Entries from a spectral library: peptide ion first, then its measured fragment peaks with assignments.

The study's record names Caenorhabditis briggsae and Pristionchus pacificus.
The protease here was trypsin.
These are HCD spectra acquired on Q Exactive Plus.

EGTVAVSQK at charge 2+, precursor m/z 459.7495
67.536 17
67.540 35
70.066 15
72.082 81 imm. V
74.061 22 imm. T
75.056 21
84.045 21 imm. E-H2O
84.081 30 imm. K-NH3
86.097 21
87.056 6
96.469 8
101.072 12 imm. Q
102.055 20 a1
110.072 34
129.066 10
129.103 40 y1-H2O
130.087 10 y1-NH3
136.076 5
141.066 8
147.113 27 y1
152.035 8
155.118 5
158.092 7
159.076 7 a2
166.044 8
167.056 13
169.061 24 b2-H2O
171.113 8 int VA
173.128 20 int TV-CO
175.119 15
186.087 17
187.071 7 b2
201.124 7 int TV
216.098 8 int SQ
224.103 8
225.043 7
233.642 11
239.096 13
242.114 5
258.145 8 y2-NH3
270.108 14 b3-H2O
275.171 13 y2
288.119 8 b3
295.104 6
299.061 6
316.193 6 y6++
323.171 41
341.183 27
351.167 13
362.203 54 y3
369.177 40 b4-H2O
369.224 8
388.700 5
397.213 20
440.214 17 b5-H2O
441.738 5
466.278 35
532.310 100 y5
568.312 6
603.288 5
631.377 23 y6
732.418 8 y7
780.388 6
789.446 7 y8
Estimated confidence: very strong

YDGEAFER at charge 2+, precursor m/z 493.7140
70.066 4
72.081 2
74.061 1
78.705 1
84.082 4
86.097 8
87.056 2
88.040 3 imm. D
91.055 1
91.486 1
96.468 1
102.055 1 imm. E
110.072 1
119.049 2
120.081 2 imm. F
129.103 4
130.086 2
136.076 100 imm. Y
147.044 2
147.113 5
175.119 8 y1
183.149 1
187.072 2 int GE
207.113 4
212.066 1
233.092 12
248.160 1
251.103 22 a2
258.109 1 int GEA
279.098 17 b2
287.137 1 y2-NH3
302.099 1 int DGE
304.161 4 y2
333.192 1
336.119 4 b3
419.156 2
451.230 7 y3
522.267 20 y4
631.357 2
651.311 3 y5
708.332 37 y6
805.350 3 y7-H2O
823.358 26 y7
Estimated confidence: very strong

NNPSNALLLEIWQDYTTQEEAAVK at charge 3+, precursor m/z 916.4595
195.040 8
201.099 7 a2
204.114 7
212.067 24 b2-NH3
229.093 40 b2
243.134 19 int LE
244.093 9 int QD
246.182 25 y2
272.176 7 int IW-CO
298.119 19
299.134 7 int NPS
300.171 14 int IW
315.145 34 int WQ
317.219 25 y3
356.218 14 int LLE
370.172 14 int PSNA
388.256 27 y4
412.717 9
413.139 9
428.229 8 int IWQ
430.173 23 int WQD
469.252 12
469.762 6
483.258 13 int PSNAL
517.299 19 y5
533.781 11
543.253 7 int IWQD
581.232 17 b6-NH3
596.342 17 int PSNALL
598.258 26 b6
646.342 27 y6
677.291 9
682.822 13 y12-H2O++
691.826 7 y12++
694.315 27 b7-NH3
709.429 11
711.341 29 b7
767.841 9
774.401 24 y7
776.354 9 y13-NH3++
784.867 17 y13++
790.375 12
807.401 37 b8-NH3
824.428 46 b8
838.470 19
875.448 57 y8
920.487 22 b9-NH3
937.515 25 b9
951.555 13
952.546 8
976.496 72 y9
1032.505 8
1049.530 29 b10-NH3
1066.557 53 b10
1139.559 52 y10
1162.612 16 b11-NH3
1179.640 29 b11
1236.573 8 y11-H2O
1254.587 100 y11
1364.642 8 y12-H2O
1365.626 24 y12-NH3
1382.648 58 y12
1568.726 44 y13
1681.811 9 y14
Estimated confidence: very strong